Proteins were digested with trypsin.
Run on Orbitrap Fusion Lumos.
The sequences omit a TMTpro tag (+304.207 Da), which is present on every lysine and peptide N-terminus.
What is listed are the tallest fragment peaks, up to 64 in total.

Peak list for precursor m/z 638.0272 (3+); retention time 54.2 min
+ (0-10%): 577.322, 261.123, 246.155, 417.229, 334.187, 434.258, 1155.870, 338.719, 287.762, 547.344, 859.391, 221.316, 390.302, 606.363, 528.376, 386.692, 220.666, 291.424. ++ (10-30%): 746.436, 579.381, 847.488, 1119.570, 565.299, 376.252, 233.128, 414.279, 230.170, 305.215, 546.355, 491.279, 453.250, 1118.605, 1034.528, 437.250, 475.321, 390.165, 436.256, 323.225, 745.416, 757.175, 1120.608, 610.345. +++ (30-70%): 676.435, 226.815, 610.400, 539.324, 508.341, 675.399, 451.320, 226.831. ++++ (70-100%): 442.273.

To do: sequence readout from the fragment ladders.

The precursor has m/z 638.0272 and charge 3+, which gives a neutral mass of 1911.060 Da.

Starting from water plus a proton (19.018), the y series reads from the C-terminus:
y1 451.320: +432.302 = K(+304.21)
y2 508.341: +57.021 = G
y3 579.381: +71.040 = A
y4 676.435: +97.054 = P
From the last y ion to the intact peptide (MH+): 1235.63 = a gap, left open

b ladder (N-terminus first), start = proton (1.007):
b1 376.252: +375.245 = A with the terminal +304.21
b2 475.321: +99.069 = V
b3 546.355: +71.034 = A
b4 675.399: +129.044 = E
b5 746.436: +71.037 = A
b6 847.488: +101.052 = T

The complement of y 676.435 lies 389.15 from b 847.488: a gap, left open

These singly charged ions give only part of the sequence: AVAEAT{389.15}PAGK.

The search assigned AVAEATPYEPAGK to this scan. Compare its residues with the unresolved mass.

389.15 Da is PYE, whose residues add up to 389.159.
Its calculated mass is 1911.060 Da, and the precursor gives 1911.060.

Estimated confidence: 99%
Interpreted peaks:
| m/z | ion |
|---|---|
| 676.44 | y4+ |
| 508.34 | y2+ |
| 675.40 | b4+ |
| 451.32 | y1+ |
| 746.44 | b5+ |
| 579.38 | y3+ |
| 847.49 | b6+ |
| 376.25 | b1+ |
| 305.22 | whole tag |
| 546.36 | b3+ |
| 475.32 | b2+ |
| 390.17 | int PYE |
| 610.35 | y9-H2O++ |
| 338.72 | y4++ |